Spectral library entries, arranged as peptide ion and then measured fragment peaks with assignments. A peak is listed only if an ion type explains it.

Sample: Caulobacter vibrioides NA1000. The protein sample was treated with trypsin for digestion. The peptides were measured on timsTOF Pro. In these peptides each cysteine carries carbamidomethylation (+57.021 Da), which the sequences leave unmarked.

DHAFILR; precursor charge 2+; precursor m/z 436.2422
209.103 3 "int HA"; 219.113 3 "int AF"; 225.098 5 "a2"; 235.081 2 "b2-H2O"; 253.093 25 "b2"; 271.177 8 "y2-NH3"; 288.202 3 "y2"; 306.119 6 "b3-H2O";
324.129 9 "b3"; 384.263 5 "y3-NH3"; 401.286 8 "y3"; 471.199 2 "b4"; 531.326 4 "y4-NH3"; 548.357 55 "y4"; 584.288 3 "b5"; 619.393 100 "y5";
756.458 2 "y6"
Confidence: almost certain

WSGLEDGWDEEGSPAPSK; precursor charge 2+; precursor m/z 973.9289
331.143 15 "b3"; 331.198 32 "y3"; 499.286 100 "y5"; 573.269 29 "b5"; 643.336 33 "y7"; 670.293 9 "b6-H2O"; 688.297 51 "b6"; 727.301 12 "b7-H2O";
745.309 9 "b7"; 772.386 30 "y8"; 837.374 45 "y16++"; 931.399 15 "b8"; 1016.458 16 "y10"; 1046.418 11 "b9"; 1175.472 10 "b10"; 1202.538 17 "y11";
1259.551 11 "y12"; 1374.573 15 "y13"; 1503.622 10 "y14"
Confidence: almost certain

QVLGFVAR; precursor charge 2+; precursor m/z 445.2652
200.136 5 "a2"; 345.224 38 "y3"; 475.262 10 "y4-NH3"; 492.293 100 "y4"; 549.315 69 "y5"; 645.367 6 "y6-NH3"; 662.398 68 "y6"
Confidence: almost certain